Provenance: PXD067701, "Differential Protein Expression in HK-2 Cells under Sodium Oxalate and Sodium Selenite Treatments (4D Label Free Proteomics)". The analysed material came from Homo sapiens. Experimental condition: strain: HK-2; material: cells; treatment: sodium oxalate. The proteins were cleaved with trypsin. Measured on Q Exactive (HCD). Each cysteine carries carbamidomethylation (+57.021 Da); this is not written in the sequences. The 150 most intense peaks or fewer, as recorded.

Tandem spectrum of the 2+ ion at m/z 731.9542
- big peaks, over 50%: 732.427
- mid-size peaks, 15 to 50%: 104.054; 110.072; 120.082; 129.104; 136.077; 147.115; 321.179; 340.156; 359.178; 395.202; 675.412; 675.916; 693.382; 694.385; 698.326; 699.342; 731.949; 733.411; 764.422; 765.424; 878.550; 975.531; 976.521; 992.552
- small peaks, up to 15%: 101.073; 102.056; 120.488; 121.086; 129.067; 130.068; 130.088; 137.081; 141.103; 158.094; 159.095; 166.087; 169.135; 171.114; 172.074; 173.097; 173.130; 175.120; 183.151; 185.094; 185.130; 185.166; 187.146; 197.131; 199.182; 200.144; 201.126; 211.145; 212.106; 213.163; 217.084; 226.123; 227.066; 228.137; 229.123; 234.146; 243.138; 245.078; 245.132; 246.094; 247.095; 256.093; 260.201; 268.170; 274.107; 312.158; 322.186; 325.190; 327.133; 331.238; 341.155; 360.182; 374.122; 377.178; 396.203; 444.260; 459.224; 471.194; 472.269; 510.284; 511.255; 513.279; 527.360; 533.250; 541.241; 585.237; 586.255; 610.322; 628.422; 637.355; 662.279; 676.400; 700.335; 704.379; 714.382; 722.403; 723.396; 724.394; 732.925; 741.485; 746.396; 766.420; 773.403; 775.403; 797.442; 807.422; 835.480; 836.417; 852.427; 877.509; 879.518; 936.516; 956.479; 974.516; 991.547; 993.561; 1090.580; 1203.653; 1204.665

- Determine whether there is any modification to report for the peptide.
  No, there is none to report.

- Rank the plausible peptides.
  IPNFLHLTPVAIK (very high)

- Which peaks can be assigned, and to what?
  - y1, 147.115
- y2, 260.201
- y3, 331.238
- y5, 527.360
- y7, 741.485
- y8, 878.550
- y12^2, 675.412
- b2, 211.145
- b3, 325.190
- b6, 722.403
- b7, 835.480
- b8, 936.516
- y1-18, 129.104
- y1-17, 130.088
- b6-18, 704.379
- a2, 183.151
- p^2, 731.949
- internal PVA, 268.170
- imm. H, 110.072
- imm. F, 120.082
- imm. F M+1, 121.086
- y12^2 M+1, 675.916

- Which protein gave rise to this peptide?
  Small ribosomal subunit protein mS35 (MRPS35, P82673), residues 108 to 120.

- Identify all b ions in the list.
  b2, b3, b6, b7 and b8.

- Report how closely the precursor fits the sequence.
  The theoretical value, m/z 731.9427, yields a relative error of +15.8 ppm.

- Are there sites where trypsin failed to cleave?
  None present.